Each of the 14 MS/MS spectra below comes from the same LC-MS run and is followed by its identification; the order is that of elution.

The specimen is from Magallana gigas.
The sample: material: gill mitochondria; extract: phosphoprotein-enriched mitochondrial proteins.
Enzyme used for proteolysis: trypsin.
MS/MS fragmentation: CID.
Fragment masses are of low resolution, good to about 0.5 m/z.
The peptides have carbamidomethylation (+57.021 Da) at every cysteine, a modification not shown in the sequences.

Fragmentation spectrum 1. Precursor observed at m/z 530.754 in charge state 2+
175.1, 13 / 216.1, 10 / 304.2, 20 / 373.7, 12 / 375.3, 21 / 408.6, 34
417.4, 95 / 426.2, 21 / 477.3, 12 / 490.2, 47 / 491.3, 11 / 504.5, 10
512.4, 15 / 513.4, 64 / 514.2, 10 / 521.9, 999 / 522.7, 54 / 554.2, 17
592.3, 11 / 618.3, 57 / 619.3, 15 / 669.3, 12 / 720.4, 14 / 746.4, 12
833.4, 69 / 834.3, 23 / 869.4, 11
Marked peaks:
304.2	y2
375.3	y3
490.2	y4
618.3	y5
833.4	y7
417.4	y7++
426.2	b4-NH3
521.9	p-H2O++
491.3	y4 iso1
619.3	y5 iso1
834.3	y7 iso1
Leading candidate: QVSQQDAER 99%
Chemical formula: C41H69N15O18
Residues the ladder does not order: Q1-V2, S3-Q4, E8-R9

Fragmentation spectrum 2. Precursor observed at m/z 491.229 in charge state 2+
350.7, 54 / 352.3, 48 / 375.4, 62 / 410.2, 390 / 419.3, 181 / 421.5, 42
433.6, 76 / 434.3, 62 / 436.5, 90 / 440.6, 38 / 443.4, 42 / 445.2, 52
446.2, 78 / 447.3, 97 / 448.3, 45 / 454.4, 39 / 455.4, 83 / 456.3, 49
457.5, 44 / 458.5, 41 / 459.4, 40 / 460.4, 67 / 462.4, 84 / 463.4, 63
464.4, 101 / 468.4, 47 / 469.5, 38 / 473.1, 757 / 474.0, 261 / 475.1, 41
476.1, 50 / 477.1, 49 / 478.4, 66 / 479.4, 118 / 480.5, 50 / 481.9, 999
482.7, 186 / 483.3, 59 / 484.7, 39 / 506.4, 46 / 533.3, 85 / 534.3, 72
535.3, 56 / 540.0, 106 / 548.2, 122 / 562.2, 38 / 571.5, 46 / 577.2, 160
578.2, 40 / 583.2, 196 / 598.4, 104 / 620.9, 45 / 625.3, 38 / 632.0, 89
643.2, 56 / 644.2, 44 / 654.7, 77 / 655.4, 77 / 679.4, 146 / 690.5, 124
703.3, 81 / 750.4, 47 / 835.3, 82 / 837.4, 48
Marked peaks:
548.2	y4
679.4	y5
750.4	y6
837.4	y7
419.3	y7++
434.3	b5
835.3	b8
410.2	y7-H2O++
481.9	p-H2O++
Leading candidate: GSSAMCQIK 98%
Chemical formula: C38H68N12O14S2
Residues the ladder does not order: G1-S2, C6-I8

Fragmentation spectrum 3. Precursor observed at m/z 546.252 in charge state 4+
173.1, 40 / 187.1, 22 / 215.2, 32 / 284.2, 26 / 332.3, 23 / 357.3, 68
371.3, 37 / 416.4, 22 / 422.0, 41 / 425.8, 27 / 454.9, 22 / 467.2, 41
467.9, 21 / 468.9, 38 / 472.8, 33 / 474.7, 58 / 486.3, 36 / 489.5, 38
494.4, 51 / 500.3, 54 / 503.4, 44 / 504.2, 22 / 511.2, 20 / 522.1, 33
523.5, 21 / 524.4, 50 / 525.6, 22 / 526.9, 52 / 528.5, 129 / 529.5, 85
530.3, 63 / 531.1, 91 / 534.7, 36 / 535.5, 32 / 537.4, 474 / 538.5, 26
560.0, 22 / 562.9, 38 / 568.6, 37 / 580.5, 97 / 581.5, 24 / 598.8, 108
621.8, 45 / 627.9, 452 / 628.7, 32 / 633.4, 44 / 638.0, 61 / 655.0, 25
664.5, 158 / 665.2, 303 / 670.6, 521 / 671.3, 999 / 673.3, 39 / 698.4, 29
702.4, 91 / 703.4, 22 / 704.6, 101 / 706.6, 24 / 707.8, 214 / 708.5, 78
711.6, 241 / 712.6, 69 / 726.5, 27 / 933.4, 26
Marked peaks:
638.0	y11++
702.4	y12++
598.8	y15+++
627.9	y16+++
704.6	y18+++
173.1	b2
671.3	b12++
284.2	b3-H2O
580.5	y10++ or b15+++
Leading candidate: ATESFKDEDTSEELRPGDR 99%
Chemical formula: C89H140N26O38
Residues the ladder does not order: F5-D7, D9-E12, E13-R19

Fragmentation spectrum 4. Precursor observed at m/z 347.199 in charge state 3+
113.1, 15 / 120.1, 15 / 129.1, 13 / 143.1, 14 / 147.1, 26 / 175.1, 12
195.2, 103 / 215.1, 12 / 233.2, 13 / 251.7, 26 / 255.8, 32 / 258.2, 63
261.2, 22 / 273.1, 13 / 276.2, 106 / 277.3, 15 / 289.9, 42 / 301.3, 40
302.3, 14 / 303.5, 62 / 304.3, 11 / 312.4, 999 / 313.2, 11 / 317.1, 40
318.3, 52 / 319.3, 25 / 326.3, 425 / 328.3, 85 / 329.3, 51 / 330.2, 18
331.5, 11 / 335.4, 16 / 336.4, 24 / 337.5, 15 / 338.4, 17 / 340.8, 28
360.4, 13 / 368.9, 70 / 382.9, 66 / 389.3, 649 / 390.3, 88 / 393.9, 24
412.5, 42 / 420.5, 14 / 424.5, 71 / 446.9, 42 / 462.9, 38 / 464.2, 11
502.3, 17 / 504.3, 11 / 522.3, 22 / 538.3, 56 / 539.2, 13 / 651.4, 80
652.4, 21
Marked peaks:
147.1	y1
389.3	y3
195.2	y3++
251.7	y4++
446.9	y7++
538.3	b4
651.4	b5
326.3	b5++
276.2	b2 or y2
390.3	y3 iso1
539.2	b4 iso1
652.4	b5 iso1
Leading candidate: FKDFLIEK 95%
Chemical formula: C51H78N10O13
Residues the ladder does not order: K2-F4, I6-E7

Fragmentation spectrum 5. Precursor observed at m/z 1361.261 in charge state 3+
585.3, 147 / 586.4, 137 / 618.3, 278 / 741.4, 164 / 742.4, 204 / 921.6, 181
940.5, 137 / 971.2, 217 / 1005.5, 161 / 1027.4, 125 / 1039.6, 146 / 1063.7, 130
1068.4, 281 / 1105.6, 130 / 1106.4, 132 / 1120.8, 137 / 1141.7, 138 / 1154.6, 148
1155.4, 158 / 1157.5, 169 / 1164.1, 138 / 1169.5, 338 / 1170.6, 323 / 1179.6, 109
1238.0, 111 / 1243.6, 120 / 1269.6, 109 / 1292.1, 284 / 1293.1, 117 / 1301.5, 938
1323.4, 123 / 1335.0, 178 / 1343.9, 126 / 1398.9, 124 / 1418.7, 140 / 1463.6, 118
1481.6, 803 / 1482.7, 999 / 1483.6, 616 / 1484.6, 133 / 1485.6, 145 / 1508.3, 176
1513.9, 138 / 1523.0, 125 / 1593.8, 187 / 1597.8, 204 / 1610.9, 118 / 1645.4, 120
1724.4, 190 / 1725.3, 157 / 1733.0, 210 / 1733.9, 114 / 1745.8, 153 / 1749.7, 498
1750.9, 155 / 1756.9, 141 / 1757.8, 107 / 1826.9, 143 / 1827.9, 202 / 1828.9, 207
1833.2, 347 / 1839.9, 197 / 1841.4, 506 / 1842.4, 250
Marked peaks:
1068.4	y10
1169.5	y11
1481.6	y14
741.4	y14++
1839.9	y17
1027.4	y19++
1164.1	y22++
1749.7	y33++
585.3	b5
940.5	b8
1039.6	b9
1154.6	b10
1269.6	b11
742.4	b13++
1597.8	b14
1826.9	b17
1179.6	b22++
1301.5	b24++
1833.2	b34++
Leading candidate: KVEVEPEEVDDVDNSAASDLTDNEPSQTSMTDSEPSSK 90%
Chemical formula: C164H261N43O76S
Residues the ladder does not order: K1-E5, P6-E8, V12-D13, S15-A16, S18-D19, L20-T21, N23-E24, P25-Q27, S29-E34, P35-K38

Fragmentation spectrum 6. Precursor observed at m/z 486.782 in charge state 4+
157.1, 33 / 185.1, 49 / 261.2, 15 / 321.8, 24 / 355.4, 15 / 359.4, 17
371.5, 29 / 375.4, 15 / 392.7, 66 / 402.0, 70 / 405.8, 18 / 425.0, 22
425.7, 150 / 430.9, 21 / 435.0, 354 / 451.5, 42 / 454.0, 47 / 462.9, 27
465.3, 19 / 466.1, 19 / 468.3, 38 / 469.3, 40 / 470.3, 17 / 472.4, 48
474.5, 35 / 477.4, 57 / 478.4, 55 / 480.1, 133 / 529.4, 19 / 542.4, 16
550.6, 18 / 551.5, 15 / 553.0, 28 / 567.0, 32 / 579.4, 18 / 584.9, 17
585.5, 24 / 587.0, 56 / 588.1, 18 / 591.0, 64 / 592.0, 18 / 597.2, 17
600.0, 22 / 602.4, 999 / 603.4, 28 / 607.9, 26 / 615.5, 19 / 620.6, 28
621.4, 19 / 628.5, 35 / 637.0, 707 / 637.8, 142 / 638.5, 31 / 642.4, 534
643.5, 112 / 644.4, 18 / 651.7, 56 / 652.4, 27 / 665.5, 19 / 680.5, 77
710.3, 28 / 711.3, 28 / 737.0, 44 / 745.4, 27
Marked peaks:
472.4	y4
585.5	y5
642.4	y6
602.4	b11++
435.0	b12+++
680.5	b13++
737.0	b14++
643.5	y6 iso1
Leading candidate: VPVYEHHAGNVVGLLLVK 99%
Chemical formula: C91H146N24O23
Residues the ladder does not order: V1-V11, L15-K18

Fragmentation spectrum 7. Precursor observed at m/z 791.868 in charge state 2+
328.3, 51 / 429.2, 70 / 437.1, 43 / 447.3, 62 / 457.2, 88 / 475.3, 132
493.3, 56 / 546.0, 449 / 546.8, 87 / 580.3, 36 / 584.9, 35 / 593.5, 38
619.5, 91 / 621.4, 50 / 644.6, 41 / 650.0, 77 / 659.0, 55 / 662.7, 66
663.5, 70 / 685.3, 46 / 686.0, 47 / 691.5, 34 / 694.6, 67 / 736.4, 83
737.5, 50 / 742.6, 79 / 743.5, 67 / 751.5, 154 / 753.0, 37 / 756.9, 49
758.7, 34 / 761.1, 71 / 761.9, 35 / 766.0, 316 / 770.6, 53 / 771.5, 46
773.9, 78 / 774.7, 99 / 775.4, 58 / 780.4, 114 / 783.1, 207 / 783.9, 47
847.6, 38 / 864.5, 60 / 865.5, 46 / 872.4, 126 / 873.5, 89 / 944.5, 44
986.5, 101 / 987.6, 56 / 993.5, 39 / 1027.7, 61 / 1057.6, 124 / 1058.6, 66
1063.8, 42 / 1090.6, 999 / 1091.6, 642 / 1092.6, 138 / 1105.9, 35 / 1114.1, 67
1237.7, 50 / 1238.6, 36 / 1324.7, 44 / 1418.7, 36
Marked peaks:
621.4	y5
736.4	y6
864.5	y7
993.5	y8
1090.6	y9
546.0	y9++
1237.7	y10
619.5	y10++
1324.7	y11
493.3	b4
457.2	y4-NH3
475.3	b4-H2O
1418.7	b12-H2O
783.1	p-H2O++
737.5	y6 iso1
1091.6	y9 iso1
Leading candidate: EESFPEQDFEVVK 99%
Chemical formula: C71H103N15O26
Residues the ladder does not order: F9-K13

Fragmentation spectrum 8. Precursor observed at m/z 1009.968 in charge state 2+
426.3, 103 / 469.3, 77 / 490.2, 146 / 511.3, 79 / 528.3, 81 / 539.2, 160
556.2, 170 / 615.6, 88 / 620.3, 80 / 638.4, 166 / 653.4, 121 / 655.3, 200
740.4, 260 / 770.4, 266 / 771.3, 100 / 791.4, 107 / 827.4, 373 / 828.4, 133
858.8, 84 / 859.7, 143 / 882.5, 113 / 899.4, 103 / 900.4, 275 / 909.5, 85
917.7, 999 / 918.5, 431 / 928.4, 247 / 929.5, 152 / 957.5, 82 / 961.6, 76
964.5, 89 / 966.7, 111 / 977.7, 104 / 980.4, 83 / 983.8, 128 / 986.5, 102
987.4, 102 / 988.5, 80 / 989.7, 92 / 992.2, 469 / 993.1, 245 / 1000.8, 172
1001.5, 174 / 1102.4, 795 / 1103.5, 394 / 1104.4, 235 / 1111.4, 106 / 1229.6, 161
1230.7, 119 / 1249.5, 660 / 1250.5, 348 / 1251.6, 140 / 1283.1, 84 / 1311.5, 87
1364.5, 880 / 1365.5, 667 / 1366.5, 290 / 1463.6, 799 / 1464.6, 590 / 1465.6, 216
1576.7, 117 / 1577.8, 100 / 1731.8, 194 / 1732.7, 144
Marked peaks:
490.2	y4
653.4	y5
740.4	y6
827.4	y7
928.4	y8
1102.4	y10
1249.5	y11
1364.5	y12
1463.6	y13
1576.7	y14
917.7	y17++
966.7	y18++
556.2	b6
655.3	b7
770.4	b8
1731.8	b17
957.5	y18-H2O++
426.3	b5-NH3
539.2	b6-NH3
638.4	b7-NH3
899.4	b9-H2O
900.4	b9-NH3
986.5	b10-H2O
987.4	b10-NH3
528.3	a6
1000.8	p-H2O++
771.3	b8 iso1
828.4	y7 iso1
929.5	y8 iso1
988.5	b10-NH3 iso1
1103.5	y10 iso1
1250.5	y11 iso1
1365.5	y12 iso1
1464.6	y13 iso1
1577.8	y14 iso1
1732.7	b17 iso1
Leading candidate: SPSGNIVDFSSTSSYSDLR 99%
Chemical formula: C85H131N23O34
Residues the ladder does not order: S3-N5, S16-D17, L18-R19

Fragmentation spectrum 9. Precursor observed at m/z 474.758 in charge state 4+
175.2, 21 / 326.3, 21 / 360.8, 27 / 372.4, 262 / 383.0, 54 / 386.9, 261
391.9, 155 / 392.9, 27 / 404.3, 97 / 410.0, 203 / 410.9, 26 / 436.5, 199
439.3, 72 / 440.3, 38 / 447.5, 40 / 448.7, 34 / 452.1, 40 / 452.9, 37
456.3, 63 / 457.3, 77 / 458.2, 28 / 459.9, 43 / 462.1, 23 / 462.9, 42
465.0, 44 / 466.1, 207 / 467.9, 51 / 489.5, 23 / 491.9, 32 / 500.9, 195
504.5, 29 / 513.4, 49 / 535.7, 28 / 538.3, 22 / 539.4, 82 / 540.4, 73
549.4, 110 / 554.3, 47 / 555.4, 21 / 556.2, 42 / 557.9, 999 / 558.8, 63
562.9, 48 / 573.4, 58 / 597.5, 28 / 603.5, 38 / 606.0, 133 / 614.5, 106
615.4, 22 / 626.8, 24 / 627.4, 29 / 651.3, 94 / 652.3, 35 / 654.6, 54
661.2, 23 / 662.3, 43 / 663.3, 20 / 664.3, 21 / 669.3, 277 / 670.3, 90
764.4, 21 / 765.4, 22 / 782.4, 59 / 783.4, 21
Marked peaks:
175.2	y1
386.9	y6++
436.5	y7++
500.9	y8++
557.9	y9++
372.4	y9+++
614.5	y10++
410.0	y10+++
556.2	b4
669.3	b5
782.4	b6
391.9	b6++
651.3	b5-H2O
670.3	b5 iso1
783.4	b6 iso1
Leading candidate: QYYTLLNEVPLHLHR 99%
Chemical formula: C88H134N24O23
Residues the ladder does not order: Q1-T4, P10-H14

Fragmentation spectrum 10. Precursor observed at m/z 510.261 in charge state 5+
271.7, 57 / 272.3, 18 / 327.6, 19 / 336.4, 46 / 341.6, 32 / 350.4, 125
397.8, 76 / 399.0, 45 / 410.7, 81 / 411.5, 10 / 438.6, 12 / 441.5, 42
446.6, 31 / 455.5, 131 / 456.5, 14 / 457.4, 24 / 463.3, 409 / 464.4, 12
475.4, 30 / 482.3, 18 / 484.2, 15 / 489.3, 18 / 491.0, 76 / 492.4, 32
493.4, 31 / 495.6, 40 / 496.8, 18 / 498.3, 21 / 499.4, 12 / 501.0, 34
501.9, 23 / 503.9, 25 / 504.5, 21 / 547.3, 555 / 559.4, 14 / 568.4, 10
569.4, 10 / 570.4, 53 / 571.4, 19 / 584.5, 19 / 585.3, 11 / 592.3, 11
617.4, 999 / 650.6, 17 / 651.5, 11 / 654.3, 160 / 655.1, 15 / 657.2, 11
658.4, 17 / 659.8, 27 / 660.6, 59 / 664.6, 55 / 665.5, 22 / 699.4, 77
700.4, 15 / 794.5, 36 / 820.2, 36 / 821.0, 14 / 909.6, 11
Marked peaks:
547.3	y13+++
617.4	y15+++
457.4	b4
570.4	b5
699.4	b6
350.4	b6++
455.5	b8++
503.9	b9++
571.4	b5 iso1
700.4	b6 iso1
Leading candidate: NREGIEPLPVEDVNKVWEHMR 90%
Chemical formula: C111H175N33O34S
Residues the ladder does not order: N1-G4, P7-L8, V10-R21

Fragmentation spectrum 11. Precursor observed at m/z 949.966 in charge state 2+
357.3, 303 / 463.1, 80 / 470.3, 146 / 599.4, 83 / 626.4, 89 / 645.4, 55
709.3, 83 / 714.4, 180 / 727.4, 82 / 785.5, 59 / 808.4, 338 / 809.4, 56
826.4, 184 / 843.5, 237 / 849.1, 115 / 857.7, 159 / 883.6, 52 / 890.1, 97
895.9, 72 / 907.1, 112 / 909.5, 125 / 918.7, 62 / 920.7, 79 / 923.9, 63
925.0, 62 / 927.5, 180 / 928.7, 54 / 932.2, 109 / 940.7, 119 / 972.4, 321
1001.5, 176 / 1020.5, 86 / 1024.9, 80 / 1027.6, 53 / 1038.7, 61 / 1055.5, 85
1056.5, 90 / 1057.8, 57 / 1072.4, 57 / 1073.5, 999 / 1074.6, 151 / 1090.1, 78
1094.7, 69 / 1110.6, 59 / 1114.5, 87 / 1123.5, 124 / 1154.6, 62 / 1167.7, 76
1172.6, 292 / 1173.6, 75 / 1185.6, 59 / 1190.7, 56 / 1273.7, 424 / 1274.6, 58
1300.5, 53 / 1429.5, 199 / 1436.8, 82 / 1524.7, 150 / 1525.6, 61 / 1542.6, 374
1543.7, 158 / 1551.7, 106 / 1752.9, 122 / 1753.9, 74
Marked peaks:
357.3	y3
470.3	y4
599.4	y5
714.4	y6
843.5	y7
972.4	y8
1073.5	y9
1172.6	y10
1273.7	y11
1436.8	y12
1551.7	y13
463.1	b4
626.4	b5
727.4	b6
826.4	b7
927.5	b8
1056.5	b9
1185.6	b10
1300.5	b11
1429.5	b12
1542.6	b13
1752.9	b15
1055.5	y9-H2O
1154.6	y10-H2O
849.1	y14-H2O++
709.3	b6-H2O
808.4	b7-H2O
909.5	b8-H2O
1524.7	b13-H2O
1074.6	y9 iso1
1173.6	y10 iso1
1274.6	y11 iso1
1525.6	b13-H2O iso1
1543.7	b13 iso1
1753.9	b15 iso1
Leading candidate: ALYDYTVTEEDELPLK 99%
Chemical formula: C86H131N17O31
Residues the ladder does not order: A1-Y3, P14-L15

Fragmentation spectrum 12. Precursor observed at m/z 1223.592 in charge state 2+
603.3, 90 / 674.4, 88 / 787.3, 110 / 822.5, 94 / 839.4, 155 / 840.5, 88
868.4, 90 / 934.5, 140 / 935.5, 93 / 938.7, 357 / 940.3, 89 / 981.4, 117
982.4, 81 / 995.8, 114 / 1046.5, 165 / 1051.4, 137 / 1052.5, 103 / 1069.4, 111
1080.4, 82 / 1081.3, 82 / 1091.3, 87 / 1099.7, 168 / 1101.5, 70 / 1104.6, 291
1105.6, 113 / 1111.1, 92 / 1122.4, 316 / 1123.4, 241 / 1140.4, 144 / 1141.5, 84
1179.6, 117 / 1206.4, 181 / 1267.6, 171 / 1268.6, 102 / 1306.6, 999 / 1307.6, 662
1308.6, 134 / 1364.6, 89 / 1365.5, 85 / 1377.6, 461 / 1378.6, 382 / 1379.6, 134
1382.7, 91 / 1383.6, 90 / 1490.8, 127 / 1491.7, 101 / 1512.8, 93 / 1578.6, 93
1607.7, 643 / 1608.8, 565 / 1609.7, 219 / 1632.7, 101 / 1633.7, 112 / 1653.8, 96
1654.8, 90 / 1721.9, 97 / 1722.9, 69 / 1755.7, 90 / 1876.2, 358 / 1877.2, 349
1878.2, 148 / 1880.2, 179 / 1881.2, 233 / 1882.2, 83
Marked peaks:
603.3	y5
674.4	y6
787.3	y7
934.5	y8
1104.6	y10
1267.6	y11
1382.7	y12
1607.7	y14
1721.9	y15
938.7	y17++
839.4	b8
1179.6	b11
1512.8	b14
1364.6	y12-H2O
1101.5	y20-H2O++
822.5	b8-NH3
1046.5	b10-H2O
840.5	b8 iso1
935.5	y8 iso1
1105.6	y10 iso1
1268.6	y11 iso1
1365.5	y12-H2O iso1
1383.6	y12 iso1
1608.8	y14 iso1
1722.9	y15 iso1
Leading candidate: IIETNPGNPQDYGLFLADEDPK 99%
Chemical formula: C109H164N26O38
Residues the ladder does not order: I1-N5, P6-G7, P9-Q10, G13-L14, D18-K22

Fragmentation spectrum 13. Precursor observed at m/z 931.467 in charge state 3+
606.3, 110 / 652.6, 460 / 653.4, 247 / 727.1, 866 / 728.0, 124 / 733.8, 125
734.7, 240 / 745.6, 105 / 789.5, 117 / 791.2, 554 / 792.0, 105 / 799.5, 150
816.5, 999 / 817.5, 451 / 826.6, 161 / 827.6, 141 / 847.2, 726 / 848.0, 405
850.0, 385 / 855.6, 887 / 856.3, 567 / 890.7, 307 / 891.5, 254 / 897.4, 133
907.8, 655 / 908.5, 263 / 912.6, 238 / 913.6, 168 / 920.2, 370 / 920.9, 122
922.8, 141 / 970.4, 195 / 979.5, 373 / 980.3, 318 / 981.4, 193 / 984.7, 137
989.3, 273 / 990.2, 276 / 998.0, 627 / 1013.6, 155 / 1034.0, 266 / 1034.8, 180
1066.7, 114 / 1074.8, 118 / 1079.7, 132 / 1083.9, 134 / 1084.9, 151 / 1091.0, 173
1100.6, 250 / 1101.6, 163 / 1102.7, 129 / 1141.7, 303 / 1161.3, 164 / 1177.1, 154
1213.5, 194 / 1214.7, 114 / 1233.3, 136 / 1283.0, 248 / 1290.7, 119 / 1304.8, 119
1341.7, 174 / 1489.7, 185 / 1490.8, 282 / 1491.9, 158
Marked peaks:
606.3	y5
816.5	y7
979.5	y8
652.6	y11++
733.8	y12++
847.2	y14++
890.7	y15++
998.0	y17++
1233.3	y22++
799.5	b8
912.6	b9
1013.6	b10
1100.6	b11
1489.7	b14
745.6	b14++
907.8	b17++
817.5	y7 iso1
913.6	b9 iso1
1101.6	b11 iso1
Leading candidate: TLISPEGTITSPEYPNLYPLNANCK 90%
Chemical formula: C124H194N30O41S
Residues the ladder does not order: T1-I3, S4-T8, P12-E13, P15-L17, P19-L20, N21-K25

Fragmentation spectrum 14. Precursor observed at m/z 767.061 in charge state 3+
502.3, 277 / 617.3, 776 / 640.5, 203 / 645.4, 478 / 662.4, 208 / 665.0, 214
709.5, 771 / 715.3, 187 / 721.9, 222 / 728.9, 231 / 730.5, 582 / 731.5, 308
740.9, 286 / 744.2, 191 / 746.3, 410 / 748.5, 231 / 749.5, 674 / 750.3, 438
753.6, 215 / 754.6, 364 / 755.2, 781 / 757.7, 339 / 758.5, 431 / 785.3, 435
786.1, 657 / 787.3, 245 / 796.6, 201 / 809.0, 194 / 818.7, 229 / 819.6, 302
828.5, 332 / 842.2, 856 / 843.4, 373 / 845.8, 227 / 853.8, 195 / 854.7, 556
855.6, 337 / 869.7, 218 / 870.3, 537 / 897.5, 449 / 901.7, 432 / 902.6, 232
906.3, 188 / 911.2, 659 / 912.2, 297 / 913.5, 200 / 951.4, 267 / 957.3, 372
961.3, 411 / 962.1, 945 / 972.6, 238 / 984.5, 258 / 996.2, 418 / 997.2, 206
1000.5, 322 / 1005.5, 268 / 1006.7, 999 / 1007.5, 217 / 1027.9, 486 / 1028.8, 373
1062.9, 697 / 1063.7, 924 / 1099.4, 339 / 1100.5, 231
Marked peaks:
502.3	y4
617.3	y5
730.5	y6
972.6	y8
757.7	y13++
1000.5	b9
728.9	b13++
785.3	b14++
842.2	b15++
957.3	b17++
1006.7	b18++
731.5	y6 iso1
Leading candidate: VDM(+15.99)EPVVDVVVEEIIDDVIR 99%
Chemical formula: C100H167N23O36S
Residues the ladder does not order: V1-V7, D8-V9, V10-E12, I19-R20